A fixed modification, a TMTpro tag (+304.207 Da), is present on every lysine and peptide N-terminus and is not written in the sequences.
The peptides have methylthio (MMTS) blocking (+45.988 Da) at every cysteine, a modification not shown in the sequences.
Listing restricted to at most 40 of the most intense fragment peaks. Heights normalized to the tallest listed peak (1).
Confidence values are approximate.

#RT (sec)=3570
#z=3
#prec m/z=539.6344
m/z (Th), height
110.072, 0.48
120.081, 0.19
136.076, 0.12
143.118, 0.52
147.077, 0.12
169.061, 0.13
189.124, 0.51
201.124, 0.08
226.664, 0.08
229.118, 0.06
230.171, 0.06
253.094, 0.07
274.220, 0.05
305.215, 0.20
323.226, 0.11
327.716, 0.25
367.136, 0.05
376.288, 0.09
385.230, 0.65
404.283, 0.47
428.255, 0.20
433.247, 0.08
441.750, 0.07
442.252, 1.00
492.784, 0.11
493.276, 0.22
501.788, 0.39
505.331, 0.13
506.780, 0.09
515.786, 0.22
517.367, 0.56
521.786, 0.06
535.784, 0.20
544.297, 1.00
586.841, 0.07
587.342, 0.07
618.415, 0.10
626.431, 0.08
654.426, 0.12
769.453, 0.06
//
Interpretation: VIHDNFGIVEGL
Estimated probability: 0.99
Modifications: only the fixed ones
Calculated monoisotopic mass: 1615.8894 Da
Precursor error: -5.0 ppm
Matched intensity: 72%
Cleavages seen: 8 of 11
Measured neutral mass: 1615.881 Da
Specificity: one end was not made by the enzyme
Stretches of unproven order: I8-E10, G11-L12
Interpreted peaks: 442.25 -> b5^2+; 544.30 -> b7^2+; 385.23 -> b4^2+; 517.37 -> b2; 189.12 -> y2; 110.07 -> immonium H; 404.28 -> b1; 327.72 -> b3^2+; 515.79 -> b6^2+; 305.22 -> whole tag; 535.78 -> b7-NH3^2+; 120.08 -> immonium F; 654.43 -> b3; 376.29 -> a1; 506.78 -> b6-H2O^2+; 433.25 -> b5-H2O^2+; 201.12 -> int(VE-CO); 626.43 -> a3; 587.34 -> y6; 253.09 -> int(HD); 769.45 -> b4; 229.12 -> int(VE); 367.14 -> int(HDN)

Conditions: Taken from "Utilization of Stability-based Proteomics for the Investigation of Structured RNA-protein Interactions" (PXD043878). This sample is of Homo sapiens origin. Sample details: strain: LNCaP; material: nuclear lysate. The sample was digested using trypsin. Data were collected with HCD fragmentation on Orbitrap Exploris 480.